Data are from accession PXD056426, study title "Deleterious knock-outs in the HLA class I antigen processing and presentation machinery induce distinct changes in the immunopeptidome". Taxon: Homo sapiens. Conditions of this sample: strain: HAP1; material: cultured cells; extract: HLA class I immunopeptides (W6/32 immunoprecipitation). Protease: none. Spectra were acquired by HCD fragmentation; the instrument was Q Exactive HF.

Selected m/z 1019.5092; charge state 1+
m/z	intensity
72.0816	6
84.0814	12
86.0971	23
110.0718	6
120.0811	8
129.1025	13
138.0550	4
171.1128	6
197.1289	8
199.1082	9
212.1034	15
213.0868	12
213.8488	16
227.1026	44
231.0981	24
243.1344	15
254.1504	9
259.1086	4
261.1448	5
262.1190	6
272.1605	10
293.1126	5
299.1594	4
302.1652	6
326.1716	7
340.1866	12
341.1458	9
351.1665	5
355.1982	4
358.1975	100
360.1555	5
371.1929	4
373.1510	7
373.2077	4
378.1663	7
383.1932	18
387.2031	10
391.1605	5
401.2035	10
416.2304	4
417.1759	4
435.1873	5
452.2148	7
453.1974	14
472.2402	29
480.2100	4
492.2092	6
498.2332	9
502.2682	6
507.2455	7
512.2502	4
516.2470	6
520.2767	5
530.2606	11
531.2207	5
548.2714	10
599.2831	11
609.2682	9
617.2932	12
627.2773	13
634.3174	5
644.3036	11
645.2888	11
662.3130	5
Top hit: GLTEFNPEI, 99%
Modified residues: none | Molecular formula: C46H70N10O16 | Calculated mass: 1018.4971 Da | Precursor mass error: +4.7 ppm | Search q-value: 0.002 | Source protein: RCC1-like G exchanging factor-like protein (RCC1L, Q96I51) | Residues: 386-394 | Taxon: Homo sapiens | Order not shown by the fragments: G1-L2, E8-I9
Annotated peaks: 86.10 is L/I immonium, 120.08 is F immonium, 171.11 is b2, 243.13 is y2-H2O, 261.14 is y2, 272.16 is b3, 340.19 is y3-H2O, 341.15 is int(NPE), 358.20 is y3, 360.16 is int(TEF-H2O), 373.15 is int(EFN-H2O), 373.21 is a4, 378.17 is int(TEF), 383.19 is b4-H2O, 391.16 is int(EFN), 401.20 is b4, 472.24 is y4, 492.21 is int(TEFN), 520.28 is a5, 530.26 is b5-H2O, 548.27 is b5, 634.32 is a6, 644.30 is b6-H2O, 645.29 is b6-NH3, 662.31 is b6